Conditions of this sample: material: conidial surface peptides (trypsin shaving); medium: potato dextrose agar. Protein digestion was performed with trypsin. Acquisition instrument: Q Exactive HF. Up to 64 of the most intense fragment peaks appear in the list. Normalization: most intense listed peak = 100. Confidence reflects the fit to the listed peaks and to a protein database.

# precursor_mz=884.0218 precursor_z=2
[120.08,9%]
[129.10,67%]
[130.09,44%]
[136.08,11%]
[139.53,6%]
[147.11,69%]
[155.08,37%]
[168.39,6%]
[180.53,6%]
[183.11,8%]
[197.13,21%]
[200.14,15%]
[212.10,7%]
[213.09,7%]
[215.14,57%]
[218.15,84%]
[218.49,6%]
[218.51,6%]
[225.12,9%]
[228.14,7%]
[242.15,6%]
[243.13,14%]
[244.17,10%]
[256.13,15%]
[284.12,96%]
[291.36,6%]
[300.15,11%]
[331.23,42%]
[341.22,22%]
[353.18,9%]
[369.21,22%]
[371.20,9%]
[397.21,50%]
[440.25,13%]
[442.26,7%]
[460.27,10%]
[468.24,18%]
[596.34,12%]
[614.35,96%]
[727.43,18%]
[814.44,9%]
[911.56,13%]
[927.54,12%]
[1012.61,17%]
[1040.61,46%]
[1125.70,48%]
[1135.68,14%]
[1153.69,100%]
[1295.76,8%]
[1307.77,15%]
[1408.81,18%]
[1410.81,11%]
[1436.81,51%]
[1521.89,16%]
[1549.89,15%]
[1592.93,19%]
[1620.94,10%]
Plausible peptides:
  EIQTSVRLILPGELAK (confidence 0.99)
Modifications: none; Formula: C79H139N21O24; Cleavages seen: 10 of 15; Measured neutral mass: 1766.029 Da; Order not fixed by the main ion series: E1-I2, T4-R7, P11-G12
Assigned peaks: 129.10 y(1)-H2O, 130.09 y(1)-NH3, 147.11 y(1), 155.08 int PG, 200.14 y(2)-H2O, 215.14 a(2), 218.15 y(2), 225.12 b(2)-H2O, 243.13 b(2), 284.12 int PGE, 300.15 int GEL, 331.23 y(3), 353.18 b(3)-H2O, 371.20 b(3), 397.21 int LPGE, 442.26 y(4)-H2O, 460.27 y(4), 468.24 int PGELA, 596.34 y(6)-H2O, 614.35 y(6), 727.43 y(7), 814.44 b(7), 927.54 b(8), 1012.61 a(9), 1040.61 b(9), 1125.70 a(10), 1135.68 b(10)-H2O, 1153.69 b(10), 1307.77 b(12), 1408.81 a(13), 1436.81 b(13), 1521.89 a(14), 1549.89 b(14), 1592.93 a(15), 1620.94 b(15)